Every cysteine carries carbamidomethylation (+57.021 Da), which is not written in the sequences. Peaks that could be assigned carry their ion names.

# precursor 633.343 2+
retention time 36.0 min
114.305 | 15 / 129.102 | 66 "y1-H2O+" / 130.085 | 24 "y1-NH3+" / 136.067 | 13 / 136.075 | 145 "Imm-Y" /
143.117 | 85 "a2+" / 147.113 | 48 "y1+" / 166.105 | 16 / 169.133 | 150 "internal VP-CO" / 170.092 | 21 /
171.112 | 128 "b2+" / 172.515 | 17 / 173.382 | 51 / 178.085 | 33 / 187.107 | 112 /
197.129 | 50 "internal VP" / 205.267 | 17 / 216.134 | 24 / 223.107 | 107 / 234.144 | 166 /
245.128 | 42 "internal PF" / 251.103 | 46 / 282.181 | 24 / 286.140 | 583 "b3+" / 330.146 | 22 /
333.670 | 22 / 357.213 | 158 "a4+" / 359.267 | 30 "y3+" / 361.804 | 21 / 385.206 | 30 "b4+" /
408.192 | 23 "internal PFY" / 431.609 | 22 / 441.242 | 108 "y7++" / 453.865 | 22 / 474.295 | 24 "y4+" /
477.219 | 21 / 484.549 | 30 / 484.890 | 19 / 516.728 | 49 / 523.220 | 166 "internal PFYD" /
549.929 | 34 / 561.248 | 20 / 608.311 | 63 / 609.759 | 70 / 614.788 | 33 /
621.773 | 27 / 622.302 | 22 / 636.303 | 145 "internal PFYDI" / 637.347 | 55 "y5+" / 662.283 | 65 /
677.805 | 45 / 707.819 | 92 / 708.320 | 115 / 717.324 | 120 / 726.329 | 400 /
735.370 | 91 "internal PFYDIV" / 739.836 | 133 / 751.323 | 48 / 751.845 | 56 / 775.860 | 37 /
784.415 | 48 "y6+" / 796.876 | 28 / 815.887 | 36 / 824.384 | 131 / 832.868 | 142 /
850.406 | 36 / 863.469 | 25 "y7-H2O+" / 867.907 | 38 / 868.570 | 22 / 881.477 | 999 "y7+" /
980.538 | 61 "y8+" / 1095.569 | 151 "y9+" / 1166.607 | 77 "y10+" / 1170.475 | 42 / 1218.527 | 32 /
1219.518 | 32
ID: VADVPFYDIVK (prob. 0.99)
Calculated monoisotopic mass: 1264.6703 Da
Share of listed intensity explained: 56%
Observed mass: 1264.671 Da

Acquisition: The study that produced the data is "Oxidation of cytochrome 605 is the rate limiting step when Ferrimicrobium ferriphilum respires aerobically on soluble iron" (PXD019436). Taxonomy: Ferrimicrobium acidiphilum DSM 19497. The sample: strain: DSM 19497; material: cells. The protein sample was treated with trypsin for digestion. Fragmentation by HCD; spectra measured on Orbitrap Fusion.